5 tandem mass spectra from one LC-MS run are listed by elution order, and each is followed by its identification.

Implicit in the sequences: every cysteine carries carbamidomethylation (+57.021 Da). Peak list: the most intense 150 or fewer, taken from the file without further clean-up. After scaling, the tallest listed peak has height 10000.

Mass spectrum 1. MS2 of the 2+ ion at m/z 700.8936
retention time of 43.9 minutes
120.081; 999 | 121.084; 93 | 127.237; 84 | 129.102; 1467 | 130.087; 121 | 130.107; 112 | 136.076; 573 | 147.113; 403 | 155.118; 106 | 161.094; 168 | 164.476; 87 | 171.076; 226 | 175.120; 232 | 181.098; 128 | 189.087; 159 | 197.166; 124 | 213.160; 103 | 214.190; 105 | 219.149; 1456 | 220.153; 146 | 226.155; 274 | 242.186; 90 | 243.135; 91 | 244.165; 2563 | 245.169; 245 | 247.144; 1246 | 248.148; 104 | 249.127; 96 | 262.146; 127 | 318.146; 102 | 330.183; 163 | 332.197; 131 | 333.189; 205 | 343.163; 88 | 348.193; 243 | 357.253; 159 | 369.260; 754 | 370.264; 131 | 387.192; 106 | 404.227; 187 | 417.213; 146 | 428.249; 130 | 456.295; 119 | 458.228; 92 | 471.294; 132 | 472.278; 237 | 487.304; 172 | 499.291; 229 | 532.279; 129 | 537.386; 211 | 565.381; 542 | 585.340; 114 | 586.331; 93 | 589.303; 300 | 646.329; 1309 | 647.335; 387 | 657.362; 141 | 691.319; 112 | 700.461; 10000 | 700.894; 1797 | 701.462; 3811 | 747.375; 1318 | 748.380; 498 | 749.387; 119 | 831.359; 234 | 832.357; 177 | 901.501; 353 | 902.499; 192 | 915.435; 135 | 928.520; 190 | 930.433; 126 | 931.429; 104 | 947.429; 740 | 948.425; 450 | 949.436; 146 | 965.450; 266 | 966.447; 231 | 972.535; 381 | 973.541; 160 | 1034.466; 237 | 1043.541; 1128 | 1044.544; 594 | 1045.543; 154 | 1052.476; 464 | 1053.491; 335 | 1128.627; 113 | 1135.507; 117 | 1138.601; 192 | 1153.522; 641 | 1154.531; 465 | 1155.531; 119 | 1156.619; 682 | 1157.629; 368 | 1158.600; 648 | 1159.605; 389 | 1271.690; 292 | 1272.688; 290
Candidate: KLDAASATGLDIPK via the M+1 peak (confident, 99%)
Interpreted peaks:
ion	m/z
y1+	147.11
y2+	244.17
y3+	357.25
y4+	472.28
y9+	901.50
y10+	972.54
y12+	1158.60
y13+	1271.69
b2+	242.19
b4+	428.25
b5+	499.29
b6+	586.33
b7+	657.36
b10+	928.52
b11+	1043.54
b12+	1156.62
y1-H2O+	129.10
y1-NH3+	130.09
y2-H2O+	226.16
b12-H2O+	1138.60
a2+	214.19
a5+	471.29
a12+	1128.63
int TGLD	387.19
y1-H2O+ isotope	130.11
y2+ isotope	245.17
y9+ isotope	902.50
y10+ isotope	973.54
b11+ isotope	1044.54
b11+ 2nd isotope	1045.54
b12+ isotope	1157.63
y12+ isotope	1159.61
y13+ isotope	1272.69

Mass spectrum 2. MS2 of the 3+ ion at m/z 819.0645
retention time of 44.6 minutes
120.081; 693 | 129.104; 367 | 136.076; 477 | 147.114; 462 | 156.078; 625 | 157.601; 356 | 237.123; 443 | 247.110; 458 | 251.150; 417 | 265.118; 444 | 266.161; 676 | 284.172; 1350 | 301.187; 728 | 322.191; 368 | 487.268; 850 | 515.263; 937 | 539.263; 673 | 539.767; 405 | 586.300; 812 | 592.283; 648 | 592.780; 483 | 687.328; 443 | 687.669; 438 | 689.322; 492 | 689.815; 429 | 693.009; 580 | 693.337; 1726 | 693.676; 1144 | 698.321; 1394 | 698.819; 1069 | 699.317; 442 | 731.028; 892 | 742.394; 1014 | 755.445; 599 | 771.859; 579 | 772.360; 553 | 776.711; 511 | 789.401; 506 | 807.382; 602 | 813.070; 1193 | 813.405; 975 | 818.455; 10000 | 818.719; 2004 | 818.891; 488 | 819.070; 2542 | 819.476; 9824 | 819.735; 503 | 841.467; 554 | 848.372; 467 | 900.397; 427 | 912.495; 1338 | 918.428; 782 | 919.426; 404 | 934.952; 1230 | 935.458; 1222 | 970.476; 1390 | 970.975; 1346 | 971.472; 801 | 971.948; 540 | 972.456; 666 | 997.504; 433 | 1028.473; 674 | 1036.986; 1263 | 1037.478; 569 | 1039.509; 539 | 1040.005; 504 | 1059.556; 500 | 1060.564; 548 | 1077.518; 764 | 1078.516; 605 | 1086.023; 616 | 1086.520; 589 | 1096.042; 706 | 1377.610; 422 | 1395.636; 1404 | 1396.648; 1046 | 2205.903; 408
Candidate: YTLHAGVVAFPDHQENYEVHK via the M+1 peak (confident, 99%)
Interpreted peaks:
ion	m/z
y1+	147.11
y2+	284.17
y6+	789.40
y7+	918.43
y9++	592.28
y11+	1395.64
y11++	698.32
y12++	771.86
y13++	807.38
y16++	934.95
y17++	970.48
y18+++	693.01
b2+	265.12
b4+	515.26
b5+	586.30
b7+	742.39
b8+	841.47
b9+	912.50
b10+	1059.56
b17++	971.95
b19++	1086.02
y1-H2O+	129.10
y2-H2O+	266.16
y8-H2O+	1028.47
y11-H2O+	1377.61
y11-H2O++	689.32
y11-NH3++	689.82
b2-H2O+	247.11
b19-NH3++	1077.52
a2+	237.12
a4+	487.27
precursor-NH3+++	813.07
int LH	251.15
int LHA	322.19
imm(F)	120.08
imm(Y)	136.08
y9++ isotope	592.78
y18+++ isotope	693.34
y18+++ 2nd isotope	693.68
y11++ isotope	698.82
y11++ 2nd isotope	699.32
y12++ isotope	772.36
precursor-NH3+++ isotope	813.41
y7+ isotope	919.43
y16++ isotope	935.46
y17++ isotope	970.98
y17++ 2nd isotope	971.47
b17++ isotope	972.46
b10+ isotope	1060.56
b19++ isotope	1086.52
y11+ isotope	1396.65

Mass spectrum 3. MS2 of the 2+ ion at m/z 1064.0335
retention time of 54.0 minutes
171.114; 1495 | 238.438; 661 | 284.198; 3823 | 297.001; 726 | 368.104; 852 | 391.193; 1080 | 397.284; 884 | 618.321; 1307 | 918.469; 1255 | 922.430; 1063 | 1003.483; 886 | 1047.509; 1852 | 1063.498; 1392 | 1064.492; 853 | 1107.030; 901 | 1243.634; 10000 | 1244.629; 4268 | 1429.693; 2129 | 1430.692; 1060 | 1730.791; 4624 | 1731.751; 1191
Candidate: AVLLN[+0.9840]GEGEPVESNVNLSER (probable, 90%)
Interpreted peaks:
ion	m/z
y3+	391.19
y5+	618.32
y8+	918.47
y9+	1047.51
y11+	1243.63
y13+	1429.69
y16+	1730.79
y17++	922.43
b2+	171.11
b3+	284.20
b4+	397.28
y11+ isotope	1244.63
y13+ isotope	1430.69

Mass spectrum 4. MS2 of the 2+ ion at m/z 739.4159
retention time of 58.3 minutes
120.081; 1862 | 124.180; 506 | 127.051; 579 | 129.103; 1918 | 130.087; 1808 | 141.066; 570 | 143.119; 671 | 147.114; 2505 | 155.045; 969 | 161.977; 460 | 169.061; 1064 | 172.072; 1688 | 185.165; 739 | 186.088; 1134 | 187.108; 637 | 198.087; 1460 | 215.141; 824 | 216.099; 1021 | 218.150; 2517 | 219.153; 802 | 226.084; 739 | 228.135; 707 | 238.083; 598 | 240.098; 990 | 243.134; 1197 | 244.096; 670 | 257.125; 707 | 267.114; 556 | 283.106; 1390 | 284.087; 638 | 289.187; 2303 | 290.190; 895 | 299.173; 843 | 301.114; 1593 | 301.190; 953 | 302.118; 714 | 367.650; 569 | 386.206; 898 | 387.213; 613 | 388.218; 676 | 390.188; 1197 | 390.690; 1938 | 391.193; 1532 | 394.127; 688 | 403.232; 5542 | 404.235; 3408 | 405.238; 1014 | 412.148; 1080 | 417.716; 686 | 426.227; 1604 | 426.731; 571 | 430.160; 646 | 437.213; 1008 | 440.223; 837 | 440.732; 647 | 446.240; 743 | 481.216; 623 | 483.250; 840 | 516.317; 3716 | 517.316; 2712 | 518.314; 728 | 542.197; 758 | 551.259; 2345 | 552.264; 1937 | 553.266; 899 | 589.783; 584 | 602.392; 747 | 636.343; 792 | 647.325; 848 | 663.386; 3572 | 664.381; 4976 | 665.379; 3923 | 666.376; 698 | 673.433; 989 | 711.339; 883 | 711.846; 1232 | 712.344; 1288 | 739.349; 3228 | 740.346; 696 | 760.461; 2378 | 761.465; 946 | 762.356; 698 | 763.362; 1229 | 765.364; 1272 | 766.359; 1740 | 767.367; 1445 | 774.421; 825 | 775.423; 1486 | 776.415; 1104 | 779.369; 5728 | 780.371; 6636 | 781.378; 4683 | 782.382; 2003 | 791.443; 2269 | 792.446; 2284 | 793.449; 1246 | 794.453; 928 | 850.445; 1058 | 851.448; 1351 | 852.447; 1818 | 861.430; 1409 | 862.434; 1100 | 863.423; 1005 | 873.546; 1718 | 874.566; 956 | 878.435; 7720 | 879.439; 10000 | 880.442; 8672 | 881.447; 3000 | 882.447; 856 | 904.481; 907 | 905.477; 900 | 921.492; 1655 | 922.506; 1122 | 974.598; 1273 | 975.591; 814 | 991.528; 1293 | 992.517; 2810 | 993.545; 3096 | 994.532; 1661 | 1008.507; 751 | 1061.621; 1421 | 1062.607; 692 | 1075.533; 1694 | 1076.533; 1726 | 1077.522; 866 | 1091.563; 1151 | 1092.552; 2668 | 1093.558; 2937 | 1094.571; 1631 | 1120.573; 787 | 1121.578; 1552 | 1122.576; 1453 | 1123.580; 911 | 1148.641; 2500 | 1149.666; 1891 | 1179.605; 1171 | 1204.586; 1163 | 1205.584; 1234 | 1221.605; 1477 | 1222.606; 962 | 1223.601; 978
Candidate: GTGLSSTISAGTLALK via the M+1 peak (probable, 90%)
Interpreted peaks:
ion	m/z
y1+	147.11
y6+	602.39
y7+	673.43
y8+	760.46
y9+	873.55
y10+	974.60
y11+	1061.62
b3+	216.10
y1-H2O+	129.10
y1-NH3+	130.09
b2-H2O+	141.07
b3-H2O+	198.09
y8+ isotope	761.47

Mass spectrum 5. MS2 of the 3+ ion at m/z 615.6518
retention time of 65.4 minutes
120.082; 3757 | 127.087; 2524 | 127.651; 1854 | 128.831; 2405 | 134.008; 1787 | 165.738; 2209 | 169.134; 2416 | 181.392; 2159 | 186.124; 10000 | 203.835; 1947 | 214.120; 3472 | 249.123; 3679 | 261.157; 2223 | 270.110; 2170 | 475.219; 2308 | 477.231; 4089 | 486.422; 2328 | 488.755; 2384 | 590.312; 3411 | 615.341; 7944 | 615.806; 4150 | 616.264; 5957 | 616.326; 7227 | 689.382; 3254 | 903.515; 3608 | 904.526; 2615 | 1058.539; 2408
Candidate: NVPTFEVGPDVVITDNK via the M+1 peak (probable, 90%)
Interpreted peaks:
ion	m/z
y2+	261.16
y4+	477.23
y5+	590.31
y6+	689.38
b2+	214.12
a2+	186.12
int TF	249.12
int GPD	270.11
int PTFE	475.22
imm(F)	120.08

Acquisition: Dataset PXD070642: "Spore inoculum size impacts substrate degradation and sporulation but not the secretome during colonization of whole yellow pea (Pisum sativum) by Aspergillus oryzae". Organisms in this study: Lathyrus oleraceus and Aspergillus oryzae RIB40. Aqueous extracts of colonized peas; SDC lysis, TCEP/CAA reduction-alkylation, Lys-C/trypsin digestion, C18 cleanup; nanoLC C18 85 min gradient, Orbitrap Exploris 480 DDA HCD, technical triplicates. Experimental condition: material: aqueous extract of colonized pea; time: 7 days; medium: whole yellow pea (solid-state fermentation). Protease: trypsin. These spectra were measured on Orbitrap Exploris 480.